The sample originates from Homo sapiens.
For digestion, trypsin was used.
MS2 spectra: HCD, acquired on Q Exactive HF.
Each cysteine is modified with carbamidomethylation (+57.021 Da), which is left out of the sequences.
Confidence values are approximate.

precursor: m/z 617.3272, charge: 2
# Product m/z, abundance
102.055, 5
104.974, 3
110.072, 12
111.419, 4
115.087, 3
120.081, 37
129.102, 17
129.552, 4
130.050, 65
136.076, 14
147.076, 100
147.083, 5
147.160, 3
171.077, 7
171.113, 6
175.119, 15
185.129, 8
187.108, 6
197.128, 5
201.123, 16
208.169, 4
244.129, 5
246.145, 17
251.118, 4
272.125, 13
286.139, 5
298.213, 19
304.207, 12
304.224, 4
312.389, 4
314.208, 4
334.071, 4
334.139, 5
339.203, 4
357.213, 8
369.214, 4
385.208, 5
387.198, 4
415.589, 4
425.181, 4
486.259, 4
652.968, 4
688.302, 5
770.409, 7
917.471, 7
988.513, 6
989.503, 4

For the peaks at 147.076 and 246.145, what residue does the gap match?
The interval measures 99.069 and matches valine (V), residue mass 99.068.

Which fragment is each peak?
147.076 y1+ +Q | 246.145 y2+ +V | 357.213 b3+ +KVE | 770.409 b7+ | 917.471 b8+ +F | 988.513 b9+ +A | 130.050 y1-NH3+ | 339.203 b3-H2O+ | 171.113 internal-GL | 286.139 internal-GLD | 334.139 internal-DFA | 102.055 immonium E | 120.081 immonium F

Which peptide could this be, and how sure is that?
KVEQGLDFAVQ
Posterior probability: 0.99

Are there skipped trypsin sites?
1 found, after K1.

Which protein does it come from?
Microtubule-associated protein 2 (MAP2, P11137), residues 1033 to 1043.

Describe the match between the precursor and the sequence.
With a calculated m/z of 617.3273, the error comes to -0.2 ppm.